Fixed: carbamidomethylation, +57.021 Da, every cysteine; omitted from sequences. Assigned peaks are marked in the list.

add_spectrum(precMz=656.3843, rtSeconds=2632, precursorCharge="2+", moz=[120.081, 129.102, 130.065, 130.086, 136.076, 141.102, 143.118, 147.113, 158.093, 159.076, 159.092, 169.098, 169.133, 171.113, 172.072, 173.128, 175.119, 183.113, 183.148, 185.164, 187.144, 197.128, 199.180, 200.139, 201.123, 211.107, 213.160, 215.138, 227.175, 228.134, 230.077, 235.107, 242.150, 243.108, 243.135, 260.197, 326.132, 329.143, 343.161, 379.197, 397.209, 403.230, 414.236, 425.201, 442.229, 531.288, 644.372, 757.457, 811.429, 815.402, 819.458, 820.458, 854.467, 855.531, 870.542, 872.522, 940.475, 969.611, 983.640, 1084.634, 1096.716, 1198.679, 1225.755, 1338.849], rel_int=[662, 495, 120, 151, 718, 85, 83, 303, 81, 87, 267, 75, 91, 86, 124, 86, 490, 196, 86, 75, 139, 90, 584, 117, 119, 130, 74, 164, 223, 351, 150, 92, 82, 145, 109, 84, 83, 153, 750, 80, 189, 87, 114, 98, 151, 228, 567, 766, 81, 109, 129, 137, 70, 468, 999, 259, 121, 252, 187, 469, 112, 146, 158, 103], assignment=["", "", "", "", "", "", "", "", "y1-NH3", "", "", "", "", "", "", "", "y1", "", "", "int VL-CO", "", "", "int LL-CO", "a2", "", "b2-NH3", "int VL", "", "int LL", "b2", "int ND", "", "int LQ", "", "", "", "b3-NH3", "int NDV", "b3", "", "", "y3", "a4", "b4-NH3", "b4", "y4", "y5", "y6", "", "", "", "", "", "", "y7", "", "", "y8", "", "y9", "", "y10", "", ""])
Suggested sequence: LNDVLLLQLDR
Probability: 0.99
Modified residues: none; Molecular formula: C58H102N16O18; Calculated monoisotopic mass: 1310.7558 Da; Intensity explained: 51%; Backbone bonds with an ion: 9 of 10; Peptide ends: one end was not made by the enzyme; Stretches of unproven order: L9-D10

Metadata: Proteins were cut into peptides with trypsin. MS/MS on Q Exactive HF, fragmentation by HCD.